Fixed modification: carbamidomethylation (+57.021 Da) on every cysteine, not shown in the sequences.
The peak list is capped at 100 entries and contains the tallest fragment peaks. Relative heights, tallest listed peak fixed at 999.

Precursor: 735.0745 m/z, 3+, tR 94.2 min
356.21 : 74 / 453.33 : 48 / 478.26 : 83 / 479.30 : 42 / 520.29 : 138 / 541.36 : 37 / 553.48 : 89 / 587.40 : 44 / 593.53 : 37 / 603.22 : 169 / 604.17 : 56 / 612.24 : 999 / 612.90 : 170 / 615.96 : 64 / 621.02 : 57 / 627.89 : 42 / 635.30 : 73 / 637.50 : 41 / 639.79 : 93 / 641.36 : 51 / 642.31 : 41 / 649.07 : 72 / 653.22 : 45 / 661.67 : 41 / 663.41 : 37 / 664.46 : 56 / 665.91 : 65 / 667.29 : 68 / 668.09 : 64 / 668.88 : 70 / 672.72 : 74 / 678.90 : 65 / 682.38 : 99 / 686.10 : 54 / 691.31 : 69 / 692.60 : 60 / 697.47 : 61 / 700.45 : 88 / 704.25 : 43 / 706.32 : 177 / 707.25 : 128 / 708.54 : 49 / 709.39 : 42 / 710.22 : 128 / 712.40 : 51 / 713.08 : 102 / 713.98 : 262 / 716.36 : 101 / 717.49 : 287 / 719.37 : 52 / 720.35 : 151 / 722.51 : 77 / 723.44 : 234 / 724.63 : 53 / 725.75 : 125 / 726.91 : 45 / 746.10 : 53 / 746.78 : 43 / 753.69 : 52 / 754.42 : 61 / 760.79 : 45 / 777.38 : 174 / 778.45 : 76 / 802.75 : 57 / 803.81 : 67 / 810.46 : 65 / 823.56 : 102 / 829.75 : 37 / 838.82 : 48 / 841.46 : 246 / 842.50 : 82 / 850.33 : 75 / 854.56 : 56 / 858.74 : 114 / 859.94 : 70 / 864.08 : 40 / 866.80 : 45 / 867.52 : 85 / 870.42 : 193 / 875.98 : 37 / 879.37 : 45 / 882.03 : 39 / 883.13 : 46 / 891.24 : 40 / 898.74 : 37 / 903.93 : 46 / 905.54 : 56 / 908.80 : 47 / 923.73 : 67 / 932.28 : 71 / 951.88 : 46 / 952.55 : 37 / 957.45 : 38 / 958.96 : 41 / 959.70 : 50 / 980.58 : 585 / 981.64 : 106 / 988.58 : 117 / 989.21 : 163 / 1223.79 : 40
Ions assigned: y4 478.26 | y11++ 612.24 | b13++ 682.38 | b14-H2O++ or y6-NH3 723.44 | b7 810.46 | y7 841.46 | y7 isotope 842.50 | b8 867.52 | b9 980.58 | b9 isotope 981.64 | y18++ 989.21
First choice: ILINKDIGLPN(+0.98)GLTFDPFSK
Confidence: 65%
Precursor neutral mass: 2202.202 Da

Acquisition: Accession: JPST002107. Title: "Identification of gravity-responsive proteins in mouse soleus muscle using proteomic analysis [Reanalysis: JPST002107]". The sample was prepared from Mus musculus. Digested with trypsin. The instrument was LTQ Orbitrap Elite, and the fragmentation method was CID. Fragment m/z values are accurate only to about 0.5.